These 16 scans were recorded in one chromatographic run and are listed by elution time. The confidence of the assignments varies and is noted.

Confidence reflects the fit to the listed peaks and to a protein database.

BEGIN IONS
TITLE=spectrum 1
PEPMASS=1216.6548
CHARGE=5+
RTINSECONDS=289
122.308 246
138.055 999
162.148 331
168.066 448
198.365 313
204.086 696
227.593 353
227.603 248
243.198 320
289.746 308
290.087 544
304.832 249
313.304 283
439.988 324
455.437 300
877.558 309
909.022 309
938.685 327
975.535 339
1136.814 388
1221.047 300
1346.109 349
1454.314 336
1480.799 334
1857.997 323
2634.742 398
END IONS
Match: no peptide assigned

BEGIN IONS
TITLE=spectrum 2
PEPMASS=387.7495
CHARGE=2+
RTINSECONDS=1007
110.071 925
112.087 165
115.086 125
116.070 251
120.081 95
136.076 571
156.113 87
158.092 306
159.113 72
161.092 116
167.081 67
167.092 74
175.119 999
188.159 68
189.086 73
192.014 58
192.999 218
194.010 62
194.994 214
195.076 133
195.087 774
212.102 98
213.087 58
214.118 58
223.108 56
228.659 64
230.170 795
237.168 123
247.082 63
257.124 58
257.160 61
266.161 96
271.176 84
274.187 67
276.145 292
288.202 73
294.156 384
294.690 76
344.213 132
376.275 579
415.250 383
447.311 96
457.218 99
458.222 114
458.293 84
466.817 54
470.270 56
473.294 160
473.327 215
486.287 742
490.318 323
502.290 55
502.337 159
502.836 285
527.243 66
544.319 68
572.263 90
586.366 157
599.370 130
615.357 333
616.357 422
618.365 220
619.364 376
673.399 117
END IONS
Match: unknown

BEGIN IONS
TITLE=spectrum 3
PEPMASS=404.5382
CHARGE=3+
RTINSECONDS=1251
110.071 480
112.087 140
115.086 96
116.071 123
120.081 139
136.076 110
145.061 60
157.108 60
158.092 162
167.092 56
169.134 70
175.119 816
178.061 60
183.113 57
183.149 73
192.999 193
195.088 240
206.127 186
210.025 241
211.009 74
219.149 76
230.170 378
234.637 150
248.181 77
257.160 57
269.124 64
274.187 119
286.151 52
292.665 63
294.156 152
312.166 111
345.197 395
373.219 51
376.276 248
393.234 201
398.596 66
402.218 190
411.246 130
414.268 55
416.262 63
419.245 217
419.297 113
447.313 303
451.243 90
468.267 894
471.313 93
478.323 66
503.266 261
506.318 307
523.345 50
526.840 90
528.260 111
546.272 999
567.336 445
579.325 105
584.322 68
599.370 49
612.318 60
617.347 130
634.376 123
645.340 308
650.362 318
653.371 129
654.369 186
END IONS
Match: none found

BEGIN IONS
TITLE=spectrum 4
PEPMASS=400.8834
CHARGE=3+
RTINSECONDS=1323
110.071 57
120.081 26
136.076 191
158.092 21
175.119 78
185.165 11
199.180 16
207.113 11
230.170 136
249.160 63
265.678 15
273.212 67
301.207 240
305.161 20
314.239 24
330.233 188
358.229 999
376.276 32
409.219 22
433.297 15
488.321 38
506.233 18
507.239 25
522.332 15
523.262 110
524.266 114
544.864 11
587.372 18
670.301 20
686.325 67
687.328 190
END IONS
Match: unassigned

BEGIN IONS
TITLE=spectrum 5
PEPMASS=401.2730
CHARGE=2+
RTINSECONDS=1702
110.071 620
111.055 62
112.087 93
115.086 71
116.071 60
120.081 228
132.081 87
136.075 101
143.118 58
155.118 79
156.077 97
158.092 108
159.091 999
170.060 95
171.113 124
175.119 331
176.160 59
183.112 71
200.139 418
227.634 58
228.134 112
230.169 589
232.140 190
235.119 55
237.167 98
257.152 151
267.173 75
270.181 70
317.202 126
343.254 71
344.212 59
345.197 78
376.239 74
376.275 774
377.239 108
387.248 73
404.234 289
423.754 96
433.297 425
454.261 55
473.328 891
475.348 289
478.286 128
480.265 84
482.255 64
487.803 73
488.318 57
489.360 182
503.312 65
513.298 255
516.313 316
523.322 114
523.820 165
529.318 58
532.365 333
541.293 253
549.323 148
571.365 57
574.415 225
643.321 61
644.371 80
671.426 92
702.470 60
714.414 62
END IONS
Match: unidentified

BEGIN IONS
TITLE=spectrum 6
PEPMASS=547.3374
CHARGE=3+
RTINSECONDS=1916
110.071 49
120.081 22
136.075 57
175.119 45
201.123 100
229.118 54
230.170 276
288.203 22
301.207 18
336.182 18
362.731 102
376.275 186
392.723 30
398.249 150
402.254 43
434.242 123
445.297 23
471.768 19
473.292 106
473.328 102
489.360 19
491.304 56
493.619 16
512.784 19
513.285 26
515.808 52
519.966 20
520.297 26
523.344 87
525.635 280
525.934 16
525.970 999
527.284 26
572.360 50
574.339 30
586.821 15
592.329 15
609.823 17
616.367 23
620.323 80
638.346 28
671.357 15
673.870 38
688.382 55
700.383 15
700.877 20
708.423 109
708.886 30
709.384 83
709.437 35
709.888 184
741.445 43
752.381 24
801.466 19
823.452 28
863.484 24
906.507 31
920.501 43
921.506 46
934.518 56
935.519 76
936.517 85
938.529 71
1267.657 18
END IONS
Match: (+229.16)-ATATVRPAAQRLR (leaning)
Labelled peaks: y1 at 175.119 | cleaved tag at 230.170 | y2 at 288.203 | b1 at 301.207 | b2 at 402.254 | a3 at 445.297 | b3 at 473.292 | y4 at 572.360 | b4 at 574.339

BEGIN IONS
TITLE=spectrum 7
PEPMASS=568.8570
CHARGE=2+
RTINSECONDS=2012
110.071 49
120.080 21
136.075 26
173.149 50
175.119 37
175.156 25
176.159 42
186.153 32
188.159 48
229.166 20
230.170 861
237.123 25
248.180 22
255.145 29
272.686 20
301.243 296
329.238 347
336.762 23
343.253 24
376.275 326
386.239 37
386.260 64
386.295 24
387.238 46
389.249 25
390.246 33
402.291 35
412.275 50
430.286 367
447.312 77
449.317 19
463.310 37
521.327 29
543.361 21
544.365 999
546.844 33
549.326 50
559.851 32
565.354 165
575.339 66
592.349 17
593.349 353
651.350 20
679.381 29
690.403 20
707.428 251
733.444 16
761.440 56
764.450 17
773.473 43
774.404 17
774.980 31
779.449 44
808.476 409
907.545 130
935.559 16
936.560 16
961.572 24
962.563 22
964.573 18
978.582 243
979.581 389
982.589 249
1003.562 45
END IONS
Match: not identified

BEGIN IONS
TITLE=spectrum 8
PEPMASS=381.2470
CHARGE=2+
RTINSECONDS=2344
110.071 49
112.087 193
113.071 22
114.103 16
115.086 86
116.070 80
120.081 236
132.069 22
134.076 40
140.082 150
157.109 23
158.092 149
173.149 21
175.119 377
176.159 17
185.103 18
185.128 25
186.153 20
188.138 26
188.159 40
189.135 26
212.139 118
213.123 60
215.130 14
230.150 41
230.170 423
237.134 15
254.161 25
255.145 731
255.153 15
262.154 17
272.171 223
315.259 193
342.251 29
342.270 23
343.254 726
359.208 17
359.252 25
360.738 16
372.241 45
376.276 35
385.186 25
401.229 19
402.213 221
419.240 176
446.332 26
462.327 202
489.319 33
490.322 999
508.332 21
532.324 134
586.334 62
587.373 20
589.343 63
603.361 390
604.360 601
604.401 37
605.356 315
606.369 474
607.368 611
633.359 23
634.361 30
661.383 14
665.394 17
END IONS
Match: unknown

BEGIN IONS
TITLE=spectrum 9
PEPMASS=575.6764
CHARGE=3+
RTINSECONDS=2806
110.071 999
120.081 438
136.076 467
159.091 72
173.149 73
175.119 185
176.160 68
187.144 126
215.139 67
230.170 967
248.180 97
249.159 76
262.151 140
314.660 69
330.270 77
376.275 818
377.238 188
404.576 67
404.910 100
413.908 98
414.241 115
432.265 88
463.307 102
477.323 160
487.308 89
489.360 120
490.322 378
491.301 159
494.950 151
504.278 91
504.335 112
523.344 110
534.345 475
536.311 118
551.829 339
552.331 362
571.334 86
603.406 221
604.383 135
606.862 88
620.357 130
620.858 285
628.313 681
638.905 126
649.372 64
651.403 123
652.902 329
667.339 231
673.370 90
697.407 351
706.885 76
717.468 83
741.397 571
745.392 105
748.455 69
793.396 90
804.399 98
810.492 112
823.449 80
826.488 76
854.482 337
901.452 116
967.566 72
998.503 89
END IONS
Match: no peptide assigned

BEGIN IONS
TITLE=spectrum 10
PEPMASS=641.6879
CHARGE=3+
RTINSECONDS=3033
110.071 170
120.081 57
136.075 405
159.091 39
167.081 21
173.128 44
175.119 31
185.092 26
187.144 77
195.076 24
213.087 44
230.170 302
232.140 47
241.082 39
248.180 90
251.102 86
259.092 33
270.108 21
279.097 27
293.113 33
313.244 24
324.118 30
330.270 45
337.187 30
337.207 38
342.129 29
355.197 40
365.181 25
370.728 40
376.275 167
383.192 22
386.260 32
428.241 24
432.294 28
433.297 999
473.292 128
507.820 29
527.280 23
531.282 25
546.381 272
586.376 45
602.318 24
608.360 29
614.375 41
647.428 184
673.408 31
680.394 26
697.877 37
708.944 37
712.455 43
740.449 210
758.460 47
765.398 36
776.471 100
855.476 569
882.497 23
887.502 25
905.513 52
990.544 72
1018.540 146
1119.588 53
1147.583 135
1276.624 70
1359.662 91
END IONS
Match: unassigned

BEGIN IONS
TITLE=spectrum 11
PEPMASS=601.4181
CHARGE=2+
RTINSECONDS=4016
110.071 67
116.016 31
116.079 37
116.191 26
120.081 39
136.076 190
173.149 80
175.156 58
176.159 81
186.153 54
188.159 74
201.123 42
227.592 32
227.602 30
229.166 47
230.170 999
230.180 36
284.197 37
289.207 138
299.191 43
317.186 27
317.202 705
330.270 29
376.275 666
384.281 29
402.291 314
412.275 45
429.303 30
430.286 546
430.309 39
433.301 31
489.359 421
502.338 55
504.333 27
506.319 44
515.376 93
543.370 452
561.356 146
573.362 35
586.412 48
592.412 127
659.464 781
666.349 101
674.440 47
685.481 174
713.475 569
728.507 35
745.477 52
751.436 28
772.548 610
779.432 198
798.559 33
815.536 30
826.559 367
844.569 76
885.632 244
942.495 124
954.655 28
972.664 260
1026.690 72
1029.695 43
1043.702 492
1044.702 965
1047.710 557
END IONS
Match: (+229.16)-SILGLLK(+229.16) (tentative)
Labelled peaks: cleaved tag at 230.170 | int ILG at 284.197 | a1 at 289.207 | b1 at 317.202 | y1 at 376.275 | a2 at 402.291 | b2-H2O at 412.275 | b2 at 430.286 | y2 at 489.359 | a3 at 515.376 | b3 at 543.370 | prec-H2O^2+ at 592.412 | y4 at 659.464 | a5 at 685.481 | b5 at 713.475 | y5 at 772.548 | a6 at 798.559 | b6 at 826.559 | y6 at 885.632

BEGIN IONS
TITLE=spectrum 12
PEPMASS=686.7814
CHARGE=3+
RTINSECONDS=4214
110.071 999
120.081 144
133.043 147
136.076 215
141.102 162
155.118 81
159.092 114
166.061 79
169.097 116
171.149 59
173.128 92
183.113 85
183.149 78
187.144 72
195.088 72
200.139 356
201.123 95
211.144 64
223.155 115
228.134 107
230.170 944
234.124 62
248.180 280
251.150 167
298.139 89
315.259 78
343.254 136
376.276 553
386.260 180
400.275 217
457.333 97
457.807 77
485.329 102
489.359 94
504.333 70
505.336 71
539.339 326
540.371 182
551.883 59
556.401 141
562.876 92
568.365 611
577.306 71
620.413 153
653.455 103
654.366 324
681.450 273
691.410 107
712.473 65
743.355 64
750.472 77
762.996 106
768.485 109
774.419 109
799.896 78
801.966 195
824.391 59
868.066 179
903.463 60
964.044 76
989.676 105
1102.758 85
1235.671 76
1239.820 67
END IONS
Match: (+229.16)-DK(+229.16)VIPLIIQGFK(+229.16) (tentative); else (+229.16)-AK(+229.16)SK(+229.16)HTDILK(+229.16) picked at isotope +1 (doubtful)
More than one peptide fits the precursor and some of the fragments.
Labelled peaks for the leading candidate: immonium F at 120.081 | cleaved tag at 230.170 | y1 at 376.276 | b4^2+ at 457.807 | y2-H2O at 505.336 | b6^2+ at 562.876 | y4-NH3 at 691.410 | b10^2+ at 768.485

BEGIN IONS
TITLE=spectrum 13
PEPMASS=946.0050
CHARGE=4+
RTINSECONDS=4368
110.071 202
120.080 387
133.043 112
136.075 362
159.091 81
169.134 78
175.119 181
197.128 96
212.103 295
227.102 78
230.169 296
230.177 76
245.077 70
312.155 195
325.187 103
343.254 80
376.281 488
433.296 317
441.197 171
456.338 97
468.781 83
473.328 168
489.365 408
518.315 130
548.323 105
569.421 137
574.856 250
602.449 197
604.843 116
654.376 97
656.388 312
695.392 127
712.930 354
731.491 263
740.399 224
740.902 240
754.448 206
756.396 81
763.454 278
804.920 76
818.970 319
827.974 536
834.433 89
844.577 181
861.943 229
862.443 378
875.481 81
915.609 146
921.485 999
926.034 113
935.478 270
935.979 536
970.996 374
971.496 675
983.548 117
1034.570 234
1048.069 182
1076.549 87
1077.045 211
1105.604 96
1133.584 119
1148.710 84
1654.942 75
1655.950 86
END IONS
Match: no peptide assigned

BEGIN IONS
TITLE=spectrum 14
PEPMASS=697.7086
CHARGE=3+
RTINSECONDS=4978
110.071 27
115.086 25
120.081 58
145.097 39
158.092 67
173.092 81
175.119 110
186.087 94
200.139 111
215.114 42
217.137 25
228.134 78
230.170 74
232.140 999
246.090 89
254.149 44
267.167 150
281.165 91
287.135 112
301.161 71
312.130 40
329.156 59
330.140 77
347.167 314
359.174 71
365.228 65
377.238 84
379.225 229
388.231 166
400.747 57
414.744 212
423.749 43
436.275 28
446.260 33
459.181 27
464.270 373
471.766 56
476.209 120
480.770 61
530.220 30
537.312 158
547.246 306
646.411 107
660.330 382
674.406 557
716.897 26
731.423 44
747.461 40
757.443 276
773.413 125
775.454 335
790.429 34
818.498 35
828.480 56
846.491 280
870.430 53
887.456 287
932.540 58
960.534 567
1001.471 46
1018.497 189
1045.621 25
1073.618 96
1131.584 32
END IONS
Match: (+229.16)-FSPLTANLMNLLAENGR picked at isotope +1 (fairly confident)
Explained intensity: 58%
Labelled peaks: immonium F at 120.081 | int TA-CO at 145.097 | y1-NH3 at 158.092 | int TA at 173.092 | y1 at 175.119 | int AN at 186.087 | int NL-CO at 200.139 | y2-NH3 at 215.114 | int NL at 228.134 | cleaved tag at 230.170 | y2 at 232.140 | int MN at 246.090 | int TAN at 287.135 | y3-NH3 at 329.156 | int NLM at 359.174 | b1 at 377.238 | a2 at 436.275 | b2-H2O at 446.260 | b2 at 464.270 | a4 at 646.411 | b4 at 674.406 | a5 at 747.461 | b5-H2O at 757.443 | b5 at 775.454 | a6 at 818.498 | b6-H2O at 828.480 | b6 at 846.491 | a7 at 932.540 | b7 at 960.534 | a8 at 1045.621 | b8 at 1073.618

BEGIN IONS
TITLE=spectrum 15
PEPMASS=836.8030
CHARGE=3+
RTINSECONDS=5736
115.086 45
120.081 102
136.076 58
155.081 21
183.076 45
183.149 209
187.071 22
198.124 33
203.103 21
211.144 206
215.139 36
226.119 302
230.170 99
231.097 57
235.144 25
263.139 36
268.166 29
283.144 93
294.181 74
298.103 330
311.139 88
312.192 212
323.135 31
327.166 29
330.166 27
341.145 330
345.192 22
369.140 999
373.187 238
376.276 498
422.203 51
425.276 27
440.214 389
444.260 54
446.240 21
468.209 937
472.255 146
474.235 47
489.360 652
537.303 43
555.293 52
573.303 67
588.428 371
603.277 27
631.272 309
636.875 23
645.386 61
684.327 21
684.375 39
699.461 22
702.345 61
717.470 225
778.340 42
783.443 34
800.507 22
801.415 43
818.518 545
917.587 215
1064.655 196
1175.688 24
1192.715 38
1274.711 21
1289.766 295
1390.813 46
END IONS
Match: unknown

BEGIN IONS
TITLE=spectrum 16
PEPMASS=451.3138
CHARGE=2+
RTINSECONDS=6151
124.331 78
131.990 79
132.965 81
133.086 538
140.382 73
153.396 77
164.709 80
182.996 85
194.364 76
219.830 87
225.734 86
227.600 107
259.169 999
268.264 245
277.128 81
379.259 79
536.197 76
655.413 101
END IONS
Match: no confident match

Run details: The sample was obtained from Mus musculus. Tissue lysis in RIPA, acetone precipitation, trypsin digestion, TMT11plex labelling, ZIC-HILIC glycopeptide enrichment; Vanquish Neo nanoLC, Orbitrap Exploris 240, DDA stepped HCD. Experimental condition: strain: C57BL/6N; sex: male and female mixed in TMT set. Digestion enzyme: trypsin. Instrument and fragmentation method: Orbitrap Exploris 240, HCD.